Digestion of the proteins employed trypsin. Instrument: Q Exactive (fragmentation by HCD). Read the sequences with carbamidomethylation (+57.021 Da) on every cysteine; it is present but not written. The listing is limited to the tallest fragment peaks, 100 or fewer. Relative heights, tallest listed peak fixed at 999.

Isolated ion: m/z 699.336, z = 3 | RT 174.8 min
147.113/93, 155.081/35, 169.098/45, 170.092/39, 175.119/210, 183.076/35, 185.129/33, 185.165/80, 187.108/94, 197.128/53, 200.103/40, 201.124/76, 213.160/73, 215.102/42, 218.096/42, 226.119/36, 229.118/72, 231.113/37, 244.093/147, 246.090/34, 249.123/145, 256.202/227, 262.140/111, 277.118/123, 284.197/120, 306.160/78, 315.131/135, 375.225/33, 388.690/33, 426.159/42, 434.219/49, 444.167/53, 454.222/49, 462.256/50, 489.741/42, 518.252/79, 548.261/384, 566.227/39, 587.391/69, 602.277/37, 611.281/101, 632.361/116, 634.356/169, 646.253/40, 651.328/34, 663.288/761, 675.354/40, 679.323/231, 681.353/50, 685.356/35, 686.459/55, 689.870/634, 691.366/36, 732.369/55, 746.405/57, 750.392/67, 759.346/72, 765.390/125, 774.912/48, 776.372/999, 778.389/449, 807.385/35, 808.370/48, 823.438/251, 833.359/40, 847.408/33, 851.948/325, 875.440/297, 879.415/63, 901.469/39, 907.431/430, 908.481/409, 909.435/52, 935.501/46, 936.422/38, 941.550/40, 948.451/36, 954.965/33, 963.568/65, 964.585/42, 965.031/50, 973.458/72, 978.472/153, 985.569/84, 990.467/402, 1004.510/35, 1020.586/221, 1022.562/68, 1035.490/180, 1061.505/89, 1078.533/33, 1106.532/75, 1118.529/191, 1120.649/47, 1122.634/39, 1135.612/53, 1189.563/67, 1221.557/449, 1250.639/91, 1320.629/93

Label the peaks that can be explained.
[(175.119, "y1+"), (185.165, "int(LV-CO)"), (187.108, "int(DV-CO)"), (200.103, "int(AGA)"), (201.124, "int(VE-CO)"), (213.160, "int(LV)"), (215.102, "int(DV)"), (229.118, "int(VE)"), (244.093, "int(GAD)"), (306.160, "y2+"), (315.131, "int(AGAD)"), (388.690, "y6++"), (434.219, "y3+"), (454.222, "b7++"), (489.741, "b8++"), (518.252, "b9++"), (548.261, "y4+"), (602.277, "b11-H2O++"), (611.281, "b11++"), (651.328, "a5+"), (663.288, "y5+"), (679.323, "b5+"), (750.392, "a6+"), (759.346, "y6-NH3+"), (776.372, "y6+"), (778.389, "b6+"), (875.440, "y7+"), (907.431, "b7+"), (978.472, "b8+"), (990.467, "y8+"), (1035.490, "b9+"), (1061.505, "y9+"), (1078.533, "a10+"), (1106.532, "b10+"), (1118.529, "y10+"), (1189.563, "y11+"), (1221.557, "b11+"), (1320.629, "b12+")]

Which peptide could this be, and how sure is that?
YRDMLVEAGADVLDNQMR, 99%

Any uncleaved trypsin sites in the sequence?
After R2; 1 in total.